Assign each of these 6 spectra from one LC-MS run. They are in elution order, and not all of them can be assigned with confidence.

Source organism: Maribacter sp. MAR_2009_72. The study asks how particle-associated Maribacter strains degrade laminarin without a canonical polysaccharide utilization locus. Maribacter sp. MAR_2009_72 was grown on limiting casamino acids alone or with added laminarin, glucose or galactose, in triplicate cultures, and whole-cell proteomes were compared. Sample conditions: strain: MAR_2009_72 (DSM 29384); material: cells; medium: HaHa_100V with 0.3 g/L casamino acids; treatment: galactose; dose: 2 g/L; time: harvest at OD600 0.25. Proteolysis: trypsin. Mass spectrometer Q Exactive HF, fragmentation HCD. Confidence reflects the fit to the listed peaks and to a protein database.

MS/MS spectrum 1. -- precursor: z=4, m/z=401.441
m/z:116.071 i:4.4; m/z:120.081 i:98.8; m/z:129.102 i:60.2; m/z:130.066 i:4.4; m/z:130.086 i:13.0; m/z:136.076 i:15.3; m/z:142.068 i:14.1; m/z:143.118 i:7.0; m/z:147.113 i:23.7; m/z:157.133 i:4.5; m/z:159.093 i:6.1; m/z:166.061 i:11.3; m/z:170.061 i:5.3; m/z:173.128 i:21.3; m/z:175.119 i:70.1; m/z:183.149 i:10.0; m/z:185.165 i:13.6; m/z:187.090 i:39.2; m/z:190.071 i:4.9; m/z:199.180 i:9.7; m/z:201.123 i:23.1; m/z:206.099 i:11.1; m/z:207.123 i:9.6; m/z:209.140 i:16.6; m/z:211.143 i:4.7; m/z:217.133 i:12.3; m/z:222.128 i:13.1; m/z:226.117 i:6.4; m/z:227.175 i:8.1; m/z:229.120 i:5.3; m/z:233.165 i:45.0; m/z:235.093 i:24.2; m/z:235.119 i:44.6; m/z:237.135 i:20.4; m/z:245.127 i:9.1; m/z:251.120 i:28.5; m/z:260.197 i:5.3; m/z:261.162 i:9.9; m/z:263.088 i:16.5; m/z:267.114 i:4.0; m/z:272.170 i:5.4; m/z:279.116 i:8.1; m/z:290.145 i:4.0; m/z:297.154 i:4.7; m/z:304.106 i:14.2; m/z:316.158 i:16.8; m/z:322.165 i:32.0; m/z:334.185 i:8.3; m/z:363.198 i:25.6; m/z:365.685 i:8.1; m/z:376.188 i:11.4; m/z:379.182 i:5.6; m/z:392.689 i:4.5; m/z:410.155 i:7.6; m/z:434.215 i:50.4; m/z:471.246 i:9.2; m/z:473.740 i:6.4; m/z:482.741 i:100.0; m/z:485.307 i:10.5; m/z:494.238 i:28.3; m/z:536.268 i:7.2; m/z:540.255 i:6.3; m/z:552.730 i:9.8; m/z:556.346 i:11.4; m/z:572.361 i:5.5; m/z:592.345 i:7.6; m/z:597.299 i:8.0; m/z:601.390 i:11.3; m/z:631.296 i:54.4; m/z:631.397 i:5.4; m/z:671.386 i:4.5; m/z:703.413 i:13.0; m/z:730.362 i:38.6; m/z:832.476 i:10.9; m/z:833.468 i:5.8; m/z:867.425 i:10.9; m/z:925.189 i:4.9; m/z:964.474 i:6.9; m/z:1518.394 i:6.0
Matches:
  MMFIDPHVHMTSR at M+1 (confidence 0.99)
Labelled peaks:
- 120.081: Imm-F
- 175.119: y1
- 201.123: int ID-CO
- 207.123: int PH-CO
- 209.140: int HV-CO
- 229.120: int ID
- 233.165: int FI-CO
- 235.093: a2
- 235.119: int PH
- 237.135: int HV
- 245.127: y2-NH3
- 251.120: int MF-CO
- 261.162: int FI
- 263.088: b2
- 279.116: int MF
- 322.165: y8^3
- 334.185: int PHV
- 363.198: y3
- 365.685: y6^2
- 376.188: int FID
- 410.155: b3
- 434.215: y7^2
- 471.246: int PHVH
- 473.740: y8-H2O^2
- 482.741: y8^2
- 494.238: y4
- 540.255: y9^2
- 631.296: y5
- 730.362: y6
- 867.425: y7
- 964.474: y8

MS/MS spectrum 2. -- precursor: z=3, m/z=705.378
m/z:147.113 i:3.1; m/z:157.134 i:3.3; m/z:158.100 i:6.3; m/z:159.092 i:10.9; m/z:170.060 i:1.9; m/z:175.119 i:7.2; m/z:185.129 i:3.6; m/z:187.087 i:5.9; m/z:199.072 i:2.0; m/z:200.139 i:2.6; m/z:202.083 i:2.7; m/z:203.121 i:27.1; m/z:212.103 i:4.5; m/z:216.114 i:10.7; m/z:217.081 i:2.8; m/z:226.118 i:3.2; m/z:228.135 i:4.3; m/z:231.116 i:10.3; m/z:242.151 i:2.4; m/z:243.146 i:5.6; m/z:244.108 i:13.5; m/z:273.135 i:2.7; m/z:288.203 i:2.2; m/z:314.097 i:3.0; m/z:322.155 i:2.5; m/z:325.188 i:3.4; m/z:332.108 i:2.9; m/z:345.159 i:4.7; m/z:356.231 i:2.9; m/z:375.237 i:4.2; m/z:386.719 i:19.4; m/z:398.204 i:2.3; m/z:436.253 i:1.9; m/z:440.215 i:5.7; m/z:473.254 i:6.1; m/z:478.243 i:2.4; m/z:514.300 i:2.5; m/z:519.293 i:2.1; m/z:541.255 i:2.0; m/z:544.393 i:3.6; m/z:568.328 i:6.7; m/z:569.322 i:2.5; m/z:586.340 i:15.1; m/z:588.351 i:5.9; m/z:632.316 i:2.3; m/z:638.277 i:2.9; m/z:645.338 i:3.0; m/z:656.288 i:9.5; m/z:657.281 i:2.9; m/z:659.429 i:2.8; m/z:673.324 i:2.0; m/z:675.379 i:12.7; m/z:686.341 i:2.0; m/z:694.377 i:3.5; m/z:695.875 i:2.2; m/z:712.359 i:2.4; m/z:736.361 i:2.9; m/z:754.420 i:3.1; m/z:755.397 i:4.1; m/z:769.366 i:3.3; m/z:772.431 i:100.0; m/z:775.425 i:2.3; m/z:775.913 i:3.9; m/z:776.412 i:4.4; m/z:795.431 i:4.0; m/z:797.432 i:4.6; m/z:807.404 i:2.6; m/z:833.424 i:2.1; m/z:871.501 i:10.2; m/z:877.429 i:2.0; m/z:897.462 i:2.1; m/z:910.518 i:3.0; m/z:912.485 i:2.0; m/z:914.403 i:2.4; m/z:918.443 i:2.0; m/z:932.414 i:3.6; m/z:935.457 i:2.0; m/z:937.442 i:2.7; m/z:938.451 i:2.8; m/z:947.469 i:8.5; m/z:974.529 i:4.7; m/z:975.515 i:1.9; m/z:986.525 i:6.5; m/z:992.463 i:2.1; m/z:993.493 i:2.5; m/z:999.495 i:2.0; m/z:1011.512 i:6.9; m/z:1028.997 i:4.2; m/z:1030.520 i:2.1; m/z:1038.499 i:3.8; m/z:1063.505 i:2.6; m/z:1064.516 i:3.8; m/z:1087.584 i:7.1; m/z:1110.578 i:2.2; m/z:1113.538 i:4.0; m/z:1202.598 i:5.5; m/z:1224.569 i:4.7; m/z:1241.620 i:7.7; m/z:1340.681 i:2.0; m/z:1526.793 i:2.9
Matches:
  MVNKLPNIDTDVPSNVSIR at M+2 (confidence 0.99)
Labelled peaks:
- 175.119: y1
- 199.072: int DT-H2O
- 200.139: int NI-CO
- 202.083: int SN
- 203.121: a2
- 212.103: int PN
- 217.081: int DT
- 228.135: int NI
- 231.116: b2
- 243.146: int NK
- 288.203: y2
- 314.097: int DTD-H2O
- 325.188: int LPN
- 332.108: int DTD
- 345.159: b3
- 356.231: int NKL
- 375.237: y3
- 386.719: y7^2
- 398.204: int VPSN
- 436.253: y8^2
- 440.215: int PNID
- 473.254: b4
- 568.328: b5-H2O
- 586.340: b5
- 588.351: y5
- 656.288: int PNIDTD
- 675.379: y6
- 754.420: y7-H2O
- 772.431: y7
- 797.432: b7
- 871.501: y8
- 910.518: b8
- 986.525: y9
- 1087.584: y10
- 1202.598: y11
- 1241.620: b11
- 1340.681: b12
- 1526.793: y14

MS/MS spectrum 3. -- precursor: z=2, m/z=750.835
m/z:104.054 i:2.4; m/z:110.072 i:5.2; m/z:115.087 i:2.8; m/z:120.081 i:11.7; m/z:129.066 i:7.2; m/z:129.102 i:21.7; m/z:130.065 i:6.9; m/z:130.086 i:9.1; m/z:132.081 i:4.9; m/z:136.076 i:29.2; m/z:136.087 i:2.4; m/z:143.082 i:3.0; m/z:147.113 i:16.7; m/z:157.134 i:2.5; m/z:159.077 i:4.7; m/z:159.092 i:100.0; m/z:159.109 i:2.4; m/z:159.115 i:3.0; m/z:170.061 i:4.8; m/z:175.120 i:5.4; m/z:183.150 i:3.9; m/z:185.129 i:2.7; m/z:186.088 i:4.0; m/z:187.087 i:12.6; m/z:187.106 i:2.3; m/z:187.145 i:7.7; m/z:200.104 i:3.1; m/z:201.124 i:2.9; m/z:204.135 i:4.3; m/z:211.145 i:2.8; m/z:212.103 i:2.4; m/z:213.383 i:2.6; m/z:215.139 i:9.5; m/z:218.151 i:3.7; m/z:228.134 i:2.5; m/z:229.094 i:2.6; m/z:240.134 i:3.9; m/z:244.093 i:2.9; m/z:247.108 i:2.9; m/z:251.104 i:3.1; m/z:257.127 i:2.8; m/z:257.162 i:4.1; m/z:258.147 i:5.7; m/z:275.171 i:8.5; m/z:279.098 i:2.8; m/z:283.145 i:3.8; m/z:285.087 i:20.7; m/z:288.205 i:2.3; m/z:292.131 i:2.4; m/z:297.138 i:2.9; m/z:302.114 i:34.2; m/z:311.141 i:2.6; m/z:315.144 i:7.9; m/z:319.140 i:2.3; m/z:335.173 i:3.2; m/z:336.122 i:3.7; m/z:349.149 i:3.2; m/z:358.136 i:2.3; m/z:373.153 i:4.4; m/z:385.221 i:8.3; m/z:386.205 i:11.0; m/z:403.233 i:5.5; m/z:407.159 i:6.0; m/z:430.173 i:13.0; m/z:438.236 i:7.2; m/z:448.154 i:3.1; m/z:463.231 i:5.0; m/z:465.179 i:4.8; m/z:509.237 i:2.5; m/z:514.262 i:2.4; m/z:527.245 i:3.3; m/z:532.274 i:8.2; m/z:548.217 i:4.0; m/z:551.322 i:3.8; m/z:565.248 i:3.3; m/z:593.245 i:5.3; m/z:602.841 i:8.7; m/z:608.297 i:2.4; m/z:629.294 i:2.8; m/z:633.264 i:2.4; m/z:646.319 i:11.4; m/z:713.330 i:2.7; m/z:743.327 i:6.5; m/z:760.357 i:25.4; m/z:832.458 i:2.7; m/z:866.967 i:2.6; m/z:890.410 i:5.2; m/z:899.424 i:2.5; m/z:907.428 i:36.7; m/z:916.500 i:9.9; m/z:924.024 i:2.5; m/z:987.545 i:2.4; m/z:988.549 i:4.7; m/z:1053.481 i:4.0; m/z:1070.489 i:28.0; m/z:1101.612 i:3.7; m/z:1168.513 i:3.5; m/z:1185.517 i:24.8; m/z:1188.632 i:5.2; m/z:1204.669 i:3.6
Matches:
  GAWDYFNNEQQK at M+1 (confidence 0.99)
Labelled peaks:
- 120.081: Imm-F
- 129.066: b2
- 129.102: y1-H2O
- 130.086: y1-NH3
- 136.076: Imm-Y
- 147.113: y1
- 159.092: Imm-W
- 229.094: int NN
- 244.093: int NE
- 251.104: int DY-CO
- 257.127: int QQ
- 257.162: y2-H2O
- 258.147: y2-NH3
- 275.171: y2
- 279.098: int DY
- 283.145: int YF-CO
- 297.138: b3-H2O
- 302.114: int WD
- 311.141: int YF
- 315.144: b3
- 358.136: int NNE
- 373.153: int AWD
- 385.221: y3-H2O
- 386.205: y3-NH3
- 403.233: y3
- 430.173: b4
- 465.179: int WDY
- 514.262: y4-H2O
- 527.245: y8-NH3^2
- 532.274: y4
- 593.245: b5
- 629.294: y5-NH3
- 646.319: y5
- 743.327: y6-NH3
- 760.357: y6
- 890.410: y7-NH3
- 907.428: y7
- 1070.489: y8
- 1185.517: y9

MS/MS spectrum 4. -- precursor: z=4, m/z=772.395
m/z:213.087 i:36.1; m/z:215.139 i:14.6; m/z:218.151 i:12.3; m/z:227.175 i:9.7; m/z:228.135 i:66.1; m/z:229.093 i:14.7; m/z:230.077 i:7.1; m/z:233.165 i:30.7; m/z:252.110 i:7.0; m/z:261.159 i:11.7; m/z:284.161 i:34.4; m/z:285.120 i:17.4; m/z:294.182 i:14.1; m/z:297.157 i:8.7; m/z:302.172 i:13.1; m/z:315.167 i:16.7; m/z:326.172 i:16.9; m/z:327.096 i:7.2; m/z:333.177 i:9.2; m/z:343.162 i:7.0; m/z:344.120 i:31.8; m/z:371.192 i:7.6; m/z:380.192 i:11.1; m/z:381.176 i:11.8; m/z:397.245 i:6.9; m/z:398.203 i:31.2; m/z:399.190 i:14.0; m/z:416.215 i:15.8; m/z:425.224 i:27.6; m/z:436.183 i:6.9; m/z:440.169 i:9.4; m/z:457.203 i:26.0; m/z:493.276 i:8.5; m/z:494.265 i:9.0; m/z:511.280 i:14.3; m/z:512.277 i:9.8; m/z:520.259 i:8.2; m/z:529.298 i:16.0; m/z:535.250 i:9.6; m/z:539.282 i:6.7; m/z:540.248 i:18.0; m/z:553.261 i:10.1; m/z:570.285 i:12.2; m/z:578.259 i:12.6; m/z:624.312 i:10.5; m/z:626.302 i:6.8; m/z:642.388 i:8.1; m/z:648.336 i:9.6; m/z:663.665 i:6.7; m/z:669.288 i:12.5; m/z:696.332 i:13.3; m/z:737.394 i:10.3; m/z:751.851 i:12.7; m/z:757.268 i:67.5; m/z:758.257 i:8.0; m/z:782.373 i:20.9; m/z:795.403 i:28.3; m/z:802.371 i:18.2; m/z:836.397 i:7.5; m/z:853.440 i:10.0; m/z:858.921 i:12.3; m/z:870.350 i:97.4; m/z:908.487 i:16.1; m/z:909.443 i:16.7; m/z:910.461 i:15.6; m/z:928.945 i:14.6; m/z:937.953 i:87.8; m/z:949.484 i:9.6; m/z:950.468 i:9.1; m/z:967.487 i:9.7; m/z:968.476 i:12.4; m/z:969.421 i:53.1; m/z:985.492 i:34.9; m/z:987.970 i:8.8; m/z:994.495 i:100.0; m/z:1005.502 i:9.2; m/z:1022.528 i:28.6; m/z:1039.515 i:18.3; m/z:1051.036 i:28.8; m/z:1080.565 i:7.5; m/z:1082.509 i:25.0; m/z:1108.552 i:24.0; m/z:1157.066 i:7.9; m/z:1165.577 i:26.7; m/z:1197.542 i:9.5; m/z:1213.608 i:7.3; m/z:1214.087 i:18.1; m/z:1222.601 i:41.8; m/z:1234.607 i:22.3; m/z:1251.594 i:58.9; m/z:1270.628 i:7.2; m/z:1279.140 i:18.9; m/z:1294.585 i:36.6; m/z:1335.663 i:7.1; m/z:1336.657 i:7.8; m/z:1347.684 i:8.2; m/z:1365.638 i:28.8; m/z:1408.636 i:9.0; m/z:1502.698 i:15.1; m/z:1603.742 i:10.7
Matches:
  INSTLINNDILGTLTHNPDEKLEDMFK at M+1 (confidence 0.99)
Labelled peaks:
- 213.087: int PD
- 215.139: int TL
- 227.175: int LI
- 228.135: b2
- 229.093: int NN
- 230.077: int ND
- 252.110: int HN
- 284.161: int STL-H2O
- 294.182: y2
- 297.157: b3-H2O
- 302.172: int STL
- 315.167: b3
- 343.162: int NDI
- 344.120: int NND
- 398.203: b4-H2O
- 399.190: b4-NH3
- 416.215: b4
- 425.224: y3
- 457.203: int INND
- 512.277: b5-NH3
- 520.259: y8^2
- 529.298: b5
- 535.250: y13^3
- 540.248: y4
- 626.302: y10^2
- 642.388: b6
- 669.288: y5
- 751.851: y12^2
- 782.373: y6
- 802.371: y13^2
- 853.440: b8-NH3
- 858.921: y14^2
- 909.443: y15^2
- 910.461: y7
- 928.945: y16-H2O^2
- 937.953: y16^2
- 967.487: b9-H2O
- 968.476: b9-NH3
- 985.492: b9
- 994.495: y17^2
- 1039.515: y8
- 1051.036: y18^2
- 1080.565: b10-H2O
- 1108.552: y19^2
- 1157.066: y20-NH3^2
- 1165.577: y20^2
- 1214.087: y21-NH3^2
- 1222.601: y21^2
- 1251.594: y10
- 1270.628: y22-NH3^2
- 1279.140: y22^2
- 1335.663: y23^2
- 1365.638: y11
- 1502.698: y12
- 1603.742: y13

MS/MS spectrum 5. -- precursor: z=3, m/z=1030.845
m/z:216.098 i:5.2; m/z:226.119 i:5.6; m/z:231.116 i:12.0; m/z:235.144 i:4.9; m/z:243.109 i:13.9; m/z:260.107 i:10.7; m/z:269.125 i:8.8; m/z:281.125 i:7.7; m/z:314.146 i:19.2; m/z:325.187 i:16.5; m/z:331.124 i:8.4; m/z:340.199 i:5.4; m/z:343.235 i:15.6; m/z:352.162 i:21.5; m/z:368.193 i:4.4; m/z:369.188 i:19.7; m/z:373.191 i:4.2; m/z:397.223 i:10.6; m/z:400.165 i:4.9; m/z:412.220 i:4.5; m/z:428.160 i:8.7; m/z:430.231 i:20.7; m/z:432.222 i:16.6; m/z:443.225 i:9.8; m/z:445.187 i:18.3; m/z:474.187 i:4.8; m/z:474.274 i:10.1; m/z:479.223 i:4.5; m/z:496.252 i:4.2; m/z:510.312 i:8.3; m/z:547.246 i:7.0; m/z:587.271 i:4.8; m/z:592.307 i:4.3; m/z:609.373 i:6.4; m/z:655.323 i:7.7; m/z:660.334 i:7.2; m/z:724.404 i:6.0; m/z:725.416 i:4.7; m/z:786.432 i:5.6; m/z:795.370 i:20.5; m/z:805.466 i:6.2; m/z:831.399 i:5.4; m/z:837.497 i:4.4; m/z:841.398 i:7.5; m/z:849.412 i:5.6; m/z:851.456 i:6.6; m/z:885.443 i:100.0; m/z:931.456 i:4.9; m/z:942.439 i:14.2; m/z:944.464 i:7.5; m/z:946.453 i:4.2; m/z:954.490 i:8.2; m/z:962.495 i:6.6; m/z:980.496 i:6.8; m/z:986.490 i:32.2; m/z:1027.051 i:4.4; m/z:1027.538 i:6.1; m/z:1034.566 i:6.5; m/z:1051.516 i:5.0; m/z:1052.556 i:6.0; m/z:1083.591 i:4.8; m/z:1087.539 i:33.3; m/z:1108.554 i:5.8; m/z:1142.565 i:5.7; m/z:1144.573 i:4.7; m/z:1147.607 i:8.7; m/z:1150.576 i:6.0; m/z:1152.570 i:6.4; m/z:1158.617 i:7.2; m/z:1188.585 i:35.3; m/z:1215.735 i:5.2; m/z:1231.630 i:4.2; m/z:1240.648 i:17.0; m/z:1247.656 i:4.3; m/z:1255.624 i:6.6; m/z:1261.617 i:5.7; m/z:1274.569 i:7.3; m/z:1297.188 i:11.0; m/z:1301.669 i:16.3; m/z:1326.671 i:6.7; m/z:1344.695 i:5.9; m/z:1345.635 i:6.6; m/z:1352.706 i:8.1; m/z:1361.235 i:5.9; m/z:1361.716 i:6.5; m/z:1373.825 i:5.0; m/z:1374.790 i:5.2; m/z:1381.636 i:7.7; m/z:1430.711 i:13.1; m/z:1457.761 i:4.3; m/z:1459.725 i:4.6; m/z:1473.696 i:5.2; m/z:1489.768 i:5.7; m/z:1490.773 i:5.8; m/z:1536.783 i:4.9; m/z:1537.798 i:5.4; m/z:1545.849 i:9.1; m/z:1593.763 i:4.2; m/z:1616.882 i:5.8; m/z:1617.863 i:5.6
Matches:
  GGQAMPIWIVDLNTYELTTTPQLDQER at M+1 (confidence 0.75)
  GGQAMPIWIVDLN(deam)TYELTTTPQLDQER (confidence 0.20)
Labelled peaks (first sequence):
- 243.109: b3
- 314.146: b4
- 397.223: int PIW
- 428.160: b5-NH3
- 432.222: y3
- 443.225: y7^2
- 445.187: b5
- 547.246: y4
- 609.373: int PIWIV
- 655.323: b7
- 660.334: y5
- 724.404: int PIWIVD
- 841.398: b8
- 885.443: y7
- 954.490: b9
- 986.490: y8
- 1087.539: y9
- 1150.576: b11-H2O
- 1188.585: y10
- 1301.669: y11
- 1430.711: y12
- 1593.763: y13

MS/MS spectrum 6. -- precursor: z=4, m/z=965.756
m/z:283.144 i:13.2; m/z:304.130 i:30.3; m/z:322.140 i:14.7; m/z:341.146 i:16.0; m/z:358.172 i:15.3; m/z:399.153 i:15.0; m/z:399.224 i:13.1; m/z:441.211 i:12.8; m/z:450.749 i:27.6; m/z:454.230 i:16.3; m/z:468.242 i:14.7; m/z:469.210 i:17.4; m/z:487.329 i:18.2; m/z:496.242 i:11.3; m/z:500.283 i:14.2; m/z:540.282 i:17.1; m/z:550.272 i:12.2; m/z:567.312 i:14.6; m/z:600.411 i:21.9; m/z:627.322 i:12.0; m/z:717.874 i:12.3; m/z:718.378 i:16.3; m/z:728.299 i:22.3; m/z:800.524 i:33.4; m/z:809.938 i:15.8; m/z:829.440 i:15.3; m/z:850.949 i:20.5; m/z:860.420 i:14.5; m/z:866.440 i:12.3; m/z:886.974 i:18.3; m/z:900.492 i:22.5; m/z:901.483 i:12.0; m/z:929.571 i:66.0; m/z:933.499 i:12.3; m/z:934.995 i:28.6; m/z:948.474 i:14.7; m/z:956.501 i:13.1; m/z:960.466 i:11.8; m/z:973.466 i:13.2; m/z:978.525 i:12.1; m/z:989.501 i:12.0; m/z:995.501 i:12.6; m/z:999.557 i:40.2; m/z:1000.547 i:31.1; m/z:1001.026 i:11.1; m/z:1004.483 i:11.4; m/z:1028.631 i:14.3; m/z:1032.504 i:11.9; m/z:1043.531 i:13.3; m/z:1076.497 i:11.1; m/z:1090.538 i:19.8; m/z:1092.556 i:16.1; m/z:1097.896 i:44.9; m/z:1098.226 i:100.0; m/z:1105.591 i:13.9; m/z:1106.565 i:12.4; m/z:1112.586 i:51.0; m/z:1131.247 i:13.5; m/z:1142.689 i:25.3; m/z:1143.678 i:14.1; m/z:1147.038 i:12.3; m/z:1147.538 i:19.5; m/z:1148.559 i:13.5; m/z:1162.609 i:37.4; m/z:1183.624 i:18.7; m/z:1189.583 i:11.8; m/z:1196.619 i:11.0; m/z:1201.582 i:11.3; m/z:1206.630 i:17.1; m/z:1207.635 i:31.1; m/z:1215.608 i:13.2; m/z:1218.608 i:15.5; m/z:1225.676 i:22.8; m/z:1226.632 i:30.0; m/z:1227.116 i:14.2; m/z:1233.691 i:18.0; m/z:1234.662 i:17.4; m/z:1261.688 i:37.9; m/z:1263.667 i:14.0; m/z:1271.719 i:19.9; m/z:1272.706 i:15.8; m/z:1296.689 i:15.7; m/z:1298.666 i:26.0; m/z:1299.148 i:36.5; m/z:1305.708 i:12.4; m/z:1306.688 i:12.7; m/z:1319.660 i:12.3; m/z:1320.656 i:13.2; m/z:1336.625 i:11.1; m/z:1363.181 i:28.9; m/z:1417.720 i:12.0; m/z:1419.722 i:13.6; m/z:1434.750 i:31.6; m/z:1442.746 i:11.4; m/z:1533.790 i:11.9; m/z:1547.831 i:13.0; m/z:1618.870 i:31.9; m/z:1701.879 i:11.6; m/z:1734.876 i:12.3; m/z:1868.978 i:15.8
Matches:
  LGIDLKDIDEIASSVSGNVQADPSYENVESIINILK at M+1 (confidence 0.85)
  LGIDLKDIDEIASSVSGN(deam)VQADPSYENVESIINILK (confidence 0.05)
Labelled peaks (first sequence):
- 358.172: int VSGN
- 399.224: b4
- 487.329: y4
- 600.411: y5
- 800.524: y7
- 809.938: y14^2
- 929.571: y8
- 1028.631: y9
- 1112.586: b10
- 1142.689: y10
- 1207.635: b11-H2O
- 1225.676: b11
- 1271.719: y11
- 1296.689: b12
- 1618.870: y14
- 1734.876: b33-H2O^2